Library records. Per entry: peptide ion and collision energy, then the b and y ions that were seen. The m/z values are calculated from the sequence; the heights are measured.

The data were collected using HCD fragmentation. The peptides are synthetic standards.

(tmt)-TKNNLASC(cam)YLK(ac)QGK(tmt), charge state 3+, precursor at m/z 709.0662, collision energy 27
344.2030	5	b4(2+)
366.2343	18	y4(2+)
376.2757	36	y1
400.7450	7	b5(2+)
422.7763	6	y5(2+)
433.2972	100	y2
436.2636	4	b6(2+)
459.3128	9	b2
559.7949	8	b8(2+)
561.3558	91	y3
573.3558	4	b3
627.8394	5	y8(2+)
641.3266	12	b9(2+)
697.8686	4	b10(2+)
731.4613	63	y4
782.9214	9	b11(2+)
800.4828	11	b5
844.5453	22	y5
871.5199	18	b6
958.5519	9	b7
1007.6087	9	y6
1118.5825	6	b8
1167.6394	4	y7
1254.6714	7	y8
1281.6459	5	b9
1394.7300	8	b10

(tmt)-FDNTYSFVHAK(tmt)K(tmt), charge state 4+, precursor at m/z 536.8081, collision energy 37
314.5481	20	y4(3+)
347.5709	2	y5(3+)
367.2704	13	y2(2+)
376.2757	10	y1
377.2386	5	b1
402.7890	50	y3(2+)
425.6044	3	y7(3+)
471.3185	100	y4(2+)
479.9588	1	y8(3+)
492.2656	23	b2
520.8527	40	y5(2+)
594.3869	28	y6(2+)
606.3085	40	b3
637.9029	60	y7(2+)
706.3458	3	b10(2+)
707.3562	64	b4
719.4346	11	y8(2+)
733.5336	5	y2
769.9584	1	y9(2+)
804.5707	7	y3
870.4195	12	b5
941.6296	5	y4
957.4515	22	b6
1040.6981	1	y5
1104.5199	9	b7
1203.5884	4	b8

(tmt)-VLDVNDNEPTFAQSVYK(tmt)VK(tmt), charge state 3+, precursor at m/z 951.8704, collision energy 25
329.2386	30	b1
376.2757	61	y1
442.3227	25	b2
475.3441	23	y2
498.3363	22	y4(2+)
557.3496	75	b3
591.3865	27	y6(2+)
655.4158	20	y7(2+)
656.4180	19	b4
690.9344	17	y8(2+)
770.4610	11	b5
832.6021	14	y3
863.5188	86	y11(2+)
885.4879	58	b6
928.0401	11	y12(2+)
985.0616	86	y13(2+)
995.6653	50	y4
999.5308	17	b7
1042.5751	16	y14(2+)
1094.7338	16	y5
1099.5966	39	y15(2+)
1128.5735	100	b8
1149.1307	98	y16(2+)
1181.7659	27	y6
1190.1334	30	b17(2+)
1206.6442	36	y17(2+)
1239.6677	62	b18(2+)
1263.1863	45	y18(2+)
1309.8243	20	y7
1380.8615	14	y8
1473.7423	11	b11
1544.7794	8	b12

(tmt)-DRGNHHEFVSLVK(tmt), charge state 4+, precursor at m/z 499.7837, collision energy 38
316.1650	14	b6(3+)
336.6850	2	b4(2+)
345.1971	30	b1
359.1792	45	b7(3+)
376.2757	100	y1
405.2144	39	b5(2+)
408.2020	19	b8(3+)
441.2248	2	b9(3+)
461.3022	2	y6(2+)
473.7439	53	b6(2+)
475.3441	68	y2
501.2982	2	b2
538.2652	74	b7(2+)
588.4282	12	y3
611.7994	32	b8(2+)
661.3336	9	b9(2+)
672.3627	2	b4
675.4603	24	y4
704.8496	2	b10(2+)
774.5287	2	y5
809.4216	12	b5

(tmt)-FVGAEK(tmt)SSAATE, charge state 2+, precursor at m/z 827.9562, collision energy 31
377.2386	42	b1
476.3070	36	b2
533.3285	9	b3
545.8367	15	b6(2+)
589.3527	16	b7(2+)
604.3656	7	b4
632.8687	29	b8(2+)
668.3873	66	b9(2+)
703.9058	100	b10(2+)
733.4082	16	b5
754.4297	83	b11(2+)
922.5043	15	y7
1122.5840	4	y9
1179.6055	24	y10
1278.6738	13	y11

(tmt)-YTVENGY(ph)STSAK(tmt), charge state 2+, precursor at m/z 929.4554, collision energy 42
376.2757	87	y1
393.2336	100	b1
447.3128	43	y2
494.2812	99	b2
534.3448	43	y3
593.3496	41	b3
635.3926	21	y4
722.3922	59	b4
836.4351	24	b5
893.4566	21	b6
1022.4757	8	y7
1136.5187	8	y8

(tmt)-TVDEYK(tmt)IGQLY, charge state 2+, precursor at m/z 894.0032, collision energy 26
295.1652	2	y2
331.2179	13	b1
430.2863	11	b2
545.3132	48	b3
593.3293	1	y5
597.8422	23	b6(2+)
654.3842	39	b7(2+)
674.3558	11	b4
682.8950	14	b8(2+)
746.9242	84	b9(2+)
803.4662	100	b10(2+)
837.4192	6	b5
950.5872	8	y6
1113.6505	7	y7
1194.6770	4	b6
1242.6931	20	y8
1307.7611	2	b7
1357.7201	7	y9
1364.7826	2	b8
1456.7885	5	y10

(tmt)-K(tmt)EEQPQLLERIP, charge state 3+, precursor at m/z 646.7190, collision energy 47
116.0706	38	y1
229.1547	5	y2
294.2177	16	b1(2+)
358.7390	39	b2(2+)
385.2558	37	y3
423.2603	68	b3(2+)
487.2896	100	b4(2+)
514.2984	9	y4
535.8160	21	b5(2+)
587.4281	21	b1
599.8452	89	b6(2+)
627.3824	17	y5
656.3873	8	b7(2+)
716.4707	12	b2
740.4665	15	y6
777.4506	8	b9(2+)
845.5133	16	b3
868.5251	10	y7
965.5778	25	y8
973.5718	12	b4
1093.6365	5	y9
1222.6790	7	y10

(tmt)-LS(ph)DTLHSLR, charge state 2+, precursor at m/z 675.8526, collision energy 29
175.1190	74	y1
288.2030	17	y2
343.2543	48	b1
375.2350	30	y3
488.7387	10	b6(2+)
510.2526	26	b2
512.2939	44	y4
532.2548	10	b7(2+)
588.7968	7	b8(2+)
625.2796	67	b3
625.3780	19	y5
726.4257	100	y6
841.4526	50	y7
976.4702	15	b6